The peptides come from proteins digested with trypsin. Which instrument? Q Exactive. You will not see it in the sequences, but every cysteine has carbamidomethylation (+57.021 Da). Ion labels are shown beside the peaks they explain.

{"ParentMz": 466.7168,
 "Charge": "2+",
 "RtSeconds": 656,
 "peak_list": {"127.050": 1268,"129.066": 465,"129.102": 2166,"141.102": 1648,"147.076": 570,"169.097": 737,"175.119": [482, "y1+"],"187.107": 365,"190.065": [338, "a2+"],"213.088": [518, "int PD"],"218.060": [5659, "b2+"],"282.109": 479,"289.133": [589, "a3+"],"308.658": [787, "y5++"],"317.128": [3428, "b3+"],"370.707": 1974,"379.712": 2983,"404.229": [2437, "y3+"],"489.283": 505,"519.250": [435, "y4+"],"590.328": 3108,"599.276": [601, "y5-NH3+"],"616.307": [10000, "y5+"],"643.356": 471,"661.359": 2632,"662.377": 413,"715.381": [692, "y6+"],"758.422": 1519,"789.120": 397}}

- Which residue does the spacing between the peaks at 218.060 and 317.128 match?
  The gap is 99.068, which matches valine (V), residue mass 99.068.

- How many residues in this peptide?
  Residues: 8.

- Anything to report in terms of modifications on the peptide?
  No, none.

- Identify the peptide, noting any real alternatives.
  CGVPDQTR
Posterior probability: 0.99

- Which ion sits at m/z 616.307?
  The peak at m/z 616.307 is the ion y5+, which here means the last 5 residues (PDQTR), charge 1+.

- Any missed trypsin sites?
  No site was missed.

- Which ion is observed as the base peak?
  m/z 616.307 = y5+; the last 5 residues (PDQTR), charge 1+.